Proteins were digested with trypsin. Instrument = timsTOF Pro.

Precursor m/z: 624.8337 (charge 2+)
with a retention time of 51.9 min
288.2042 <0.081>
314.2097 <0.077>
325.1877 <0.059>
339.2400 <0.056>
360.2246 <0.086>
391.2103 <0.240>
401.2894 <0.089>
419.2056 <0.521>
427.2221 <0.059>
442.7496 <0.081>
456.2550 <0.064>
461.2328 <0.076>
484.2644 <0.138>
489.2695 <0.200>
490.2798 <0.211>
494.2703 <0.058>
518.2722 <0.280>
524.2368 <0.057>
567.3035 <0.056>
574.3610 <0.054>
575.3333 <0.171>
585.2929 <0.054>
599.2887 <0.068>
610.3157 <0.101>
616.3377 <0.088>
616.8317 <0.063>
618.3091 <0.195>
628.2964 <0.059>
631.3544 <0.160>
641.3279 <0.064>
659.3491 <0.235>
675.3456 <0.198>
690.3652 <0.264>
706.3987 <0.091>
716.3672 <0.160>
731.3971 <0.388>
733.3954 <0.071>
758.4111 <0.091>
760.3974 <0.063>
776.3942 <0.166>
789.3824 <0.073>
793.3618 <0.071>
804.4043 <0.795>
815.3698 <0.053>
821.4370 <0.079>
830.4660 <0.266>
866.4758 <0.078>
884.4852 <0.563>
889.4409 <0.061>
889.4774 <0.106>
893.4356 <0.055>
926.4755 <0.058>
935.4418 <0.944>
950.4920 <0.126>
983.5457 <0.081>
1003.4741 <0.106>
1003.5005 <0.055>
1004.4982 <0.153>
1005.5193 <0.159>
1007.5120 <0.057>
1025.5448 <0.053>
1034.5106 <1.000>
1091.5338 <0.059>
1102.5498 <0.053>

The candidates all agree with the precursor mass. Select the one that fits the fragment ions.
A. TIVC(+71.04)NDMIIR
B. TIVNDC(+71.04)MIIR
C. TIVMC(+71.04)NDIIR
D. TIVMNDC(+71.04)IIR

Pick D, TIVMNDC(+71.04)IIR.

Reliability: confident
Interpreted peaks: y8+ 1034.5106, y7+ 935.4418, y6+ 804.4043, y5+ 690.3652, y4+ 575.3333, y3+ 401.2894, y2+ 288.2042, b3+ 314.2097